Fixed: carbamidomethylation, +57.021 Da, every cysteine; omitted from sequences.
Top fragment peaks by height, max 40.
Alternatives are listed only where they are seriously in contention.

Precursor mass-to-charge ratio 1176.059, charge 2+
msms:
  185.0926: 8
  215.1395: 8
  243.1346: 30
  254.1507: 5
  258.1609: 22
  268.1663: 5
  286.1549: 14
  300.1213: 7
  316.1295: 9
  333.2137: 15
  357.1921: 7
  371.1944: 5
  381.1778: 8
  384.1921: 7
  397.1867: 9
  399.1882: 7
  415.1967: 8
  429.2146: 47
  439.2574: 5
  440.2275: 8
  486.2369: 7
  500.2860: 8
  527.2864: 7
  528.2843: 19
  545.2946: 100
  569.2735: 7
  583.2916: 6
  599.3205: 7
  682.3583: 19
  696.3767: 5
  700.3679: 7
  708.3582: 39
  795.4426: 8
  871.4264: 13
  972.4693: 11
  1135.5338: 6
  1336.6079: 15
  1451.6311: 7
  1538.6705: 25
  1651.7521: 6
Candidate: LEWVATISDGGSYTYYPDSVK (confident)
Mods: none
Intensity explained: 87%
Cleavages seen: 14 of 20
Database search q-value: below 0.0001
Neutral mass: 2350.103 Da
Order taken from the database: L1-E2, G10-S12, P17-D18, S19-K21
Interpreted peaks: a(2) 215.1395; b(2) 243.1346; internal-WV-CO 258.1609; internal-WV 286.1549; internal-PDS 300.1213; internal-EW 316.1295; y(3) 333.2137; internal-WVA 357.1921; internal-EWV-H2O 397.1867; internal-PDSV 399.1882; internal-EWV 415.1967; b(3) 429.2146; internal-EWVA 486.2369; a(4) 500.2860; y(5)-H2O 527.2864; b(4) 528.2843; y(5) 545.2946; b(5) 599.3205; b(6)-H2O 682.3583; b(6) 700.3679; y(6) 708.3582; b(7)-H2O 795.4426; y(7) 871.4264; y(8) 972.4693; y(9) 1135.5338; y(12) 1336.6079; y(13) 1451.6311; y(14) 1538.6705; y(15) 1651.7521

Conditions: For digestion, trypsin was used. Setup: Q Exactive HF, HCD.